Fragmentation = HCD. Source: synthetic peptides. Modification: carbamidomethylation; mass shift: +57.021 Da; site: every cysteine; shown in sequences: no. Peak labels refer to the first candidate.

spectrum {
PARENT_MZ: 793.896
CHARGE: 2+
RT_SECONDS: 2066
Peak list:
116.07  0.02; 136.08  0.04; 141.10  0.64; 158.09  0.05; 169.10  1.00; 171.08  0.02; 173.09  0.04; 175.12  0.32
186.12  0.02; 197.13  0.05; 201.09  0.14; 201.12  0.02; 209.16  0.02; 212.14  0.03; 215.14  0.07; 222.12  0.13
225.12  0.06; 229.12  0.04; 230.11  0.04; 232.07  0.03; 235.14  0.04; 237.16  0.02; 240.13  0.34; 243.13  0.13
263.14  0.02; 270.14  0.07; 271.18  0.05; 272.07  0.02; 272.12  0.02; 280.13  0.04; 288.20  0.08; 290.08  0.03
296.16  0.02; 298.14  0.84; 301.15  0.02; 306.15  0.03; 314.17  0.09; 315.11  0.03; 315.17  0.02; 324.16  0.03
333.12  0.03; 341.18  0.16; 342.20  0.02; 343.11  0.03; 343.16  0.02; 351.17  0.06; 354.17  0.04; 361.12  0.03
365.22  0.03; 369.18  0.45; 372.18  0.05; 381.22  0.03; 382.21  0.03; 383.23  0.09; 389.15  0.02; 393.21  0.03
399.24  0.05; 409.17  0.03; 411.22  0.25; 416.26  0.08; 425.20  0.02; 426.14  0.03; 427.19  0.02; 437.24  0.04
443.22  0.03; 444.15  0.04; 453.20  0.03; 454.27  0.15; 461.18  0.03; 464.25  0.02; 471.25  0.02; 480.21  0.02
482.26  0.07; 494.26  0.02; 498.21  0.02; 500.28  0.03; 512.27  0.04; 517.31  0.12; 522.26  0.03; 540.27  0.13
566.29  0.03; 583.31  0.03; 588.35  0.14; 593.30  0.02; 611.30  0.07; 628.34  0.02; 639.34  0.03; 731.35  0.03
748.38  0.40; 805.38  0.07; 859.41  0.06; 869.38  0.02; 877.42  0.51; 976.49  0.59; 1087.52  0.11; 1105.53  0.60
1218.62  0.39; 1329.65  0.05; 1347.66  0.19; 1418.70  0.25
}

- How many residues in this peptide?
  14 residues long.

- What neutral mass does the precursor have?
  It is 1585.777 Da, since (m/z − 1.00728) × 2 gives that value.

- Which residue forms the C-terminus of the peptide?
  R, arginine.

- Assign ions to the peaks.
  - 141.10: a2
- 158.09: y1-NH3
- 169.10: b2
- 173.09: internal AT
- 175.12: y1
- 201.09: internal AE
- 212.14: a3
- 215.14: internal EL-CO
- 222.12: b3-H2O
- 225.12: internal EL-H2O
- 229.12: internal EV
- 230.11: internal TQ
- 232.07: internal CA
- 240.13: b3
- 243.13: internal EL
- 271.18: y2-NH3
- 272.07: internal EC-H2O
- 280.13: internal PAE-H2O
- 288.20: y2
- 290.08: internal EC
- 296.16: internal AEL-H2O
- 298.14: internal PAE
- 301.15: internal ATQ
- 314.17: internal AEL
- 315.11: internal CAT-H2O
- 333.12: internal CAT
- 341.18: a4
- 342.20: internal LEV
- 343.11: internal ECA-H2O
- 351.17: b4-H2O
- 354.17: internal ELE-H2O
- 361.12: internal ECA
- 369.18: b4
- 372.18: internal ELE
- 389.15: internal VEC
- 399.24: y3-NH3
- 411.22: internal PAEL
- 416.26: y3
- 454.27: a5
- 461.18: internal CATQ
- 464.25: b5-H2O
- 482.26: b5
- 500.28: y4-NH3
- 517.31: y4
- 540.27: internal PAELE
- 583.31: a6
- 588.35: y5
- 593.30: b6-H2O
- 611.30: b6
- 639.34: internal PAELEV
- 731.35: y6-NH3
- 748.38: y6
- 859.41: y7-H2O
- 877.42: y7
- 976.49: y8
- 1087.52: y9-H2O
- 1105.53: y9
- 1218.62: y10
- 1329.65: y11-H2O
- 1347.66: y11
- 1418.70: y12

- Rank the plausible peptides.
  1) APAELEVECATQLR - very strong